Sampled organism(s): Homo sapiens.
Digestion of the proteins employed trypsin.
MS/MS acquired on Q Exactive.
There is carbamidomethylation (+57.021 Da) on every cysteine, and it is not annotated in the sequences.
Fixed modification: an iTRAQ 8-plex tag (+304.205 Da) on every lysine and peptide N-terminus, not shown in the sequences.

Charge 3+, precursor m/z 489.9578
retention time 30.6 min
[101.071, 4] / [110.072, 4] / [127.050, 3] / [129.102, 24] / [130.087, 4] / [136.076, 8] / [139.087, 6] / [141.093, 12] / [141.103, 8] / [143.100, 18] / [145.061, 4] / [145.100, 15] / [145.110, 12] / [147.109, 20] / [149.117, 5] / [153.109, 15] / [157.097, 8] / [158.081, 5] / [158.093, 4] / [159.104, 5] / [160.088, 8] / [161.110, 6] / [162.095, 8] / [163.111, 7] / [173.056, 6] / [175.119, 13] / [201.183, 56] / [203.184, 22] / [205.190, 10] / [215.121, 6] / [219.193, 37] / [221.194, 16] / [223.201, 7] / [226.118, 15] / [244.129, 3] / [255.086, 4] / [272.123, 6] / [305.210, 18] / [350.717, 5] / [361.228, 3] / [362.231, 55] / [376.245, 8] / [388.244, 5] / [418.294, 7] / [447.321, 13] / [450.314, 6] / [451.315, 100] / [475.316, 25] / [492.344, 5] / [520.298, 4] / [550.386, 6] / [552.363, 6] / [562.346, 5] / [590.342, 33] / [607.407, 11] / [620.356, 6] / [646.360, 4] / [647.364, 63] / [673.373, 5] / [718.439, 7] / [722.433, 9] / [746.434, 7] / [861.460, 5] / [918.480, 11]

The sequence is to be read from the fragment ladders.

In neutral form, the 3+ precursor at m/z 489.9578 has a mass of 1466.852 Da.

y ions read from the C-terminal end; the starting point is water plus a proton (19.018):
y1 451.315: +432.297 = K(+304.21)
y2 550.386: +99.071 = V
y3 607.407: +57.021 = G
y4 722.433: +115.026 = D
End of the y ladder to MH+: 745.43 = a gap (residues unknown)

b series, N-terminal residue first, counted from a proton (1.007):
b1 362.231: +361.224 = G with the terminal +304.21
b2 475.316: +113.085 = L/I
b3 590.342: +115.026 = D
b4 647.364: +57.022 = G
b5 746.434: +99.070 = V
b6 861.460: +115.026 = D
b7 918.480: +57.020 = G
What is left from the last b ion to MH+ less water: 531.37 = a gap, perhaps K(+304.21) + V

The match is GIDGVDGVK (calculated mass 1466.855 Da). Note that the steps do not separate L from I.

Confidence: 99%
Assignments: internal GV-CO at 129.10; internal DG-CO at 145.06; internal GV at 157.10; internal DG at 173.06; internal DGV at 272.12; whole tag at 305.21; b1 at 362.23; a2 at 447.32; y1 at 451.32; b2 at 475.32; y2 at 550.39; a3 at 562.35; b3 at 590.34; y3 at 607.41; b4 at 647.36; a5 at 718.44; y4 at 722.43; b5 at 746.43; b6 at 861.46; b7 at 918.48